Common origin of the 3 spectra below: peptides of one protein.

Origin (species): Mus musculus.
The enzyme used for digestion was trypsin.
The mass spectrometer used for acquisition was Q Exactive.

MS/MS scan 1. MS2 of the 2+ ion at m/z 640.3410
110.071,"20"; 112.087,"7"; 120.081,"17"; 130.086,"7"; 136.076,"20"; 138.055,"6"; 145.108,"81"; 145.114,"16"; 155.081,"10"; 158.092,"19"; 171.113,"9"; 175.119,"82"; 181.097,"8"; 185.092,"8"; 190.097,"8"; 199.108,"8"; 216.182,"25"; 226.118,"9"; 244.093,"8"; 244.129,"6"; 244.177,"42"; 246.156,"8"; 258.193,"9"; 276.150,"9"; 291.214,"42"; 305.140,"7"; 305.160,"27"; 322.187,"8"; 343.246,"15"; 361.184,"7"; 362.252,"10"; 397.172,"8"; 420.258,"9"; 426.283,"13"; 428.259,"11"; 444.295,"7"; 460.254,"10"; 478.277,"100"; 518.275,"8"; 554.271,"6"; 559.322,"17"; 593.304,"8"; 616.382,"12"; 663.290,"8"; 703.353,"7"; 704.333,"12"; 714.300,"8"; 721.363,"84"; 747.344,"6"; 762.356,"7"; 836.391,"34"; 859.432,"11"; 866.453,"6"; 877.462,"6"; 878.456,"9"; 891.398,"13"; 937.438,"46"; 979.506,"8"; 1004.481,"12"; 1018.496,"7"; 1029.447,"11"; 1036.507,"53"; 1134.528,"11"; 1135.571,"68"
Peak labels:
175.12 → y1 +R
322.19 → y2 +F
478.28 → y4 +GV
593.30 → y5 +D
721.36 → y6 +Q
361.18 → y6++
836.39 → y7 +N[Deamidated]
937.44 → y8 +T
1036.51 → y9 +V
244.18 → b1 +[iTRAQ4plex]-V
343.25 → b2 +V
444.30 → b3 +T
559.32 → b4 +N[Deamidated]
859.43 → b7 +QDG
158.09 → y1-NH3
305.16 → y2-NH3
703.35 → y6-H2O
704.33 → y6-NH3
1018.50 → y9-H2O
426.28 → b3-H2O
216.18 → a1
244.09 → int N[Deamidated]Q
112.09 → imm. R-NH3
120.08 → imm. F
145.11 → whole tag
Best hit: [iTRAQ4plex]-VVTN[Deamidated]QDGVFR, confident

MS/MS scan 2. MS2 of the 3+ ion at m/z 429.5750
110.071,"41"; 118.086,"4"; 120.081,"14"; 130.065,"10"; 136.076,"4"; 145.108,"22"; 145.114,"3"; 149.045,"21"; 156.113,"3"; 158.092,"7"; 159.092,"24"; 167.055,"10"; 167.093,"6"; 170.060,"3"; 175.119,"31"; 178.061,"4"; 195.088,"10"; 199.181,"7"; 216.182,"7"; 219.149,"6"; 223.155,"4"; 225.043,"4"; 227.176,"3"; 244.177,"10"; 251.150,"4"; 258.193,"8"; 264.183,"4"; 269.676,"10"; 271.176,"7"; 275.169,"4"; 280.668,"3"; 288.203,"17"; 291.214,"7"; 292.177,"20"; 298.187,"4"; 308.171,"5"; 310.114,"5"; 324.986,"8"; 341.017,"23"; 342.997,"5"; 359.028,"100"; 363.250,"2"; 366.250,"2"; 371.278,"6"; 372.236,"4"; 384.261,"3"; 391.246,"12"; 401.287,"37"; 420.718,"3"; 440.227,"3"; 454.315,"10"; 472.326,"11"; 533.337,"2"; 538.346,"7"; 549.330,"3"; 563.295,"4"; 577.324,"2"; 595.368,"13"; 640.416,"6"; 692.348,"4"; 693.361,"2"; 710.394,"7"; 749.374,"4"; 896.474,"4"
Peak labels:
175.12 → y1 +R
288.20 → y2 +L
401.29 → y3 +L
538.35 → y4 +H
269.68 → y4++
595.37 → y5 +G
298.19 → y5++
710.39 → y6 +N[Deamidated]
896.47 → y7 +W
292.18 → b1 +[iTRAQ4plex]-F
391.25 → b2 +V
577.32 → b3 +W
692.35 → b4 +N[Deamidated]
749.37 → b5 +G
158.09 → y1-NH3
271.18 → y2-NH3
384.26 → y3-NH3
693.36 → y6-NH3
440.23 → y7-NH3++
264.18 → a1
363.25 → a2
549.33 → a3
167.09 → int GH-CO
195.09 → int GH
199.18 → int LL-CO
223.16 → int HL-CO
227.18 → int LL
251.15 → int HL
308.17 → int GHL
310.11 → int N[Deamidated]GH
110.07 → imm. H
120.08 → imm. F
159.09 → imm. W
145.11 → whole tag
Best hit: [iTRAQ4plex]-FVWN[Deamidated]GHLLR, confident

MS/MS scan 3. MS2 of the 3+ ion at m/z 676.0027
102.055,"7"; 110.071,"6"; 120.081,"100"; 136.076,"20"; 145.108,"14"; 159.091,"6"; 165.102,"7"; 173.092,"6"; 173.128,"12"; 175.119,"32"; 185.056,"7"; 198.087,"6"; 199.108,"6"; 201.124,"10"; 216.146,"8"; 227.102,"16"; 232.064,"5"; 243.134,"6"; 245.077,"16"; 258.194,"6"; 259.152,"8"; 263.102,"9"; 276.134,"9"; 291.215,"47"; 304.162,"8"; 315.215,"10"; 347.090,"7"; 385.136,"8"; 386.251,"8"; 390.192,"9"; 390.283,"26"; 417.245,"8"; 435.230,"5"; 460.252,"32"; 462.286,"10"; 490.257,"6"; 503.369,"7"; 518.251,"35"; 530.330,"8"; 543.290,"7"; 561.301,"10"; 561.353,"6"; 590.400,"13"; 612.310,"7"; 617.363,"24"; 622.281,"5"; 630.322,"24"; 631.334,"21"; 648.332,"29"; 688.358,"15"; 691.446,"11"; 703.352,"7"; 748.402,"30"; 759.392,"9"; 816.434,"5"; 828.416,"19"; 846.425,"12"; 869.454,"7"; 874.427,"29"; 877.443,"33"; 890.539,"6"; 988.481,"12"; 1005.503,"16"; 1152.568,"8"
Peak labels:
175.12 → y1 +R
304.16 → y2 +E
417.25 → y3 +L
530.33 → y4 +L
617.36 → y5 +S
748.40 → y6 +M
877.44 → y7 +E
1005.50 → y8 +Q
1152.57 → y9 +F
258.19 → b1 +[iTRAQ4plex]-L
460.25 → b3 +SN[Deamidated]
561.30 → b4 +T
648.33 → b5 +S
874.43 → b7 +PE
988.48 → y8-NH3
543.29 → b4-H2O
630.32 → b5-H2O
173.13 → int SL-CO
199.11 → int PE-CO
201.12 → int SL
227.10 → int PE
243.13 → int LE
276.13 → int FQ
102.06 → imm. E
120.08 → imm. F
145.11 → whole tag
Best hit: [iTRAQ4plex]-LSN[Deamidated]TSPEFQEMSLLER, confident

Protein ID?
Phosphatidylinositol-3-phosphatase SAC1 (Sacm1l, Q9EP69).

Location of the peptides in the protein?
LSNTSPEFQEMSLLER (146-161), FVWNGHLLR (166-174), VVTNQDGVFR (377-386).

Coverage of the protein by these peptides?
35 of the 587 residues, or 6%.